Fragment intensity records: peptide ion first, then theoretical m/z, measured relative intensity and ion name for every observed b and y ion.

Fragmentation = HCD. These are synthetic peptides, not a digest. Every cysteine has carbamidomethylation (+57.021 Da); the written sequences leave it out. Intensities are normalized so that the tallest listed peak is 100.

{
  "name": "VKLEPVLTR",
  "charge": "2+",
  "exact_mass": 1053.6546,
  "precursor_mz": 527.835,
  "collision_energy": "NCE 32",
  "MZ": [175.119,228.171,276.167,293.190,341.255,389.251,470.297,478.300,488.319,585.372,714.414,827.499,955.594],
  "intensity": [6,25,2,4,10,2,7,37,2,80,37,100,2],
  "ion": ["y1","b2","y2","y5(2+)","b3","y3","b4","y8(2+)","y4","y5","y6","y7","y8"]
}

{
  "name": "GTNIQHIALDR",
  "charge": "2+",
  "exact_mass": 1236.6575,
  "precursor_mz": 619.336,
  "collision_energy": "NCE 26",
  "MZ": [159.076,175.119,273.119,290.146,362.709,386.203,403.230,418.225,426.738,474.267,483.280,514.262,532.280,540.301,587.351,590.825,651.321,724.410,764.405,835.442,852.469,948.526,965.553,1063.553,1079.596],
  "intensity": [4,30,38,11,5,31,15,7,6,57,15,7,2,43,45,10,22,100,30,21,90,6,15,16,7],
  "ion": ["b2","y1","b3","y2","y6(2+)","b4","y3","b8(2+)","y7(2+)","y4","y8(2+)","b5","b10(2+)","y9(2+)","y5","y10(2+)","b6","y6","b7","b8","y7","b9","y8","b10","y9"]
}

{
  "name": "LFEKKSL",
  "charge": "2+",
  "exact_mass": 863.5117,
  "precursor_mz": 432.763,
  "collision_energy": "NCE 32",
  "MZ": [132.102,219.134,261.160,302.687,347.229,367.216,376.221,390.202,475.324,518.297,604.366,646.392,733.424,751.435],
  "intensity": [20,18,35,3,88,11,100,7,70,3,87,8,15,88],
  "ion": ["y1","y2","b2","y5(2+)","y3","b6(2+)","y6(2+)","b3","y4","b4","y5","b5","b6","y6"]
}

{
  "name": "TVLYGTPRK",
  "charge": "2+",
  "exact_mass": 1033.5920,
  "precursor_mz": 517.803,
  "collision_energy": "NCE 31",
  "MZ": [147.113,201.123,314.207,361.203,400.267,417.745,467.279,501.314,558.336,721.399,834.483,933.552],
  "intensity": [3,74,21,12,7,32,3,6,68,89,100,1],
  "ion": ["y1","b2","b3","y6(2+)","y3","y7(2+)","y8(2+)","y4","y5","y6","y7","y8"]
}

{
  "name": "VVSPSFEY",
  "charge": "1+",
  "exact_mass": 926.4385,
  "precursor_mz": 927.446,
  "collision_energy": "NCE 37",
  "MZ": [182.081,199.144,286.176,311.124,383.229,458.192,545.224,642.277,729.309],
  "intensity": [30,100,38,26,4,16,6,38,7],
  "ion": ["y1","b2","b3","y2","b4","y3","y4","y5","y6"]
}

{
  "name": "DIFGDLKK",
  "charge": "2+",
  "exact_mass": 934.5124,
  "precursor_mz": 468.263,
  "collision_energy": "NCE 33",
  "MZ": [147.113,229.118,275.208,354.208,388.292,410.750,433.208,503.319,560.340,707.409],
  "intensity": [15,22,17,10,17,1,9,6,37,100],
  "ion": ["y1","b2","y2","y6(2+)","y3","y7(2+)","b4","y4","y5","y6"]
}

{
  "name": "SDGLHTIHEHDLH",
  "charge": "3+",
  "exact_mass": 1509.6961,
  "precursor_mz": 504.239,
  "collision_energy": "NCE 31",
  "MZ": [156.077,203.066,260.088,261.127,269.161,325.648,373.172,384.188,394.178,450.720,501.244,510.231,521.247,564.265,569.773,611.278,621.779,626.315,650.289,654.826,678.321,712.339,724.362,787.348,1001.480],
  "intensity": [100,20,25,5,36,4,3,9,10,4,20,7,19,6,37,4,35,22,10,25,6,9,6,8,5],
  "ion": ["y1","b2","b3","y4(2+)","y2","y5(2+)","b4","y3","y6(2+)","y7(2+)","y8(2+)","b5","y4","b10(2+)","y9(2+)","b6","b11(2+)","y10(2+)","y5","y11(2+)","b12(2+)","y12(2+)","b7","y6","y8"]
}

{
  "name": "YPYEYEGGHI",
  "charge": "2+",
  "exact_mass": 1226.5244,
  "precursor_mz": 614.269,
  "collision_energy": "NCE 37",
  "MZ": [132.102,261.123,269.161,326.182,383.204,424.187,512.246,532.738,553.229,675.310,804.352,959.378,967.416,1064.468],
  "intensity": [2,87,100,26,67,9,30,15,16,71,58,3,76,11],
  "ion": ["y1","b2","y2","y3","y4","b3","y5","y9(2+)","b4","y6","y7","b8","y8","y9"]
}

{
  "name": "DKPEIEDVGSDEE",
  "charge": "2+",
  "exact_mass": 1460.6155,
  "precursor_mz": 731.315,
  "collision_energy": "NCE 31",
  "MZ": [148.060,244.129,277.103,392.130,470.225,479.162,536.183,583.309,635.252,712.351,750.279,827.378,926.447,983.468,1070.500,1185.527,1218.501,1314.570],
  "intensity": [100,38,31,17,11,10,27,38,14,31,11,52,64,21,19,56,17,22],
  "ion": ["y1","b2","y2","y3","b4","y4","y5","b5","y6","b6","y7","b7","b8","b9","b10","b11","y11","b12"]
}

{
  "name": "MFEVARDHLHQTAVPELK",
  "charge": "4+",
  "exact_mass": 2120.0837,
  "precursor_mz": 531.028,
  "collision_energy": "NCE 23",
  "MZ": [260.197,279.116,455.556,486.292,489.238,512.917,538.962,571.985,614.999,618.801,621.305,664.022,757.445,768.872,818.407],
  "intensity": [14,8,3,11,3,6,6,8,75,3,3,100,3,8,14],
  "ion": ["y2","b2","b11(3+)","y4","b12(3+)","b13(3+)","y14(3+)","y15(3+)","y16(3+)","b10(2+)","b16(3+)","y17(3+)","y7","b13(2+)","b14(2+)"]
}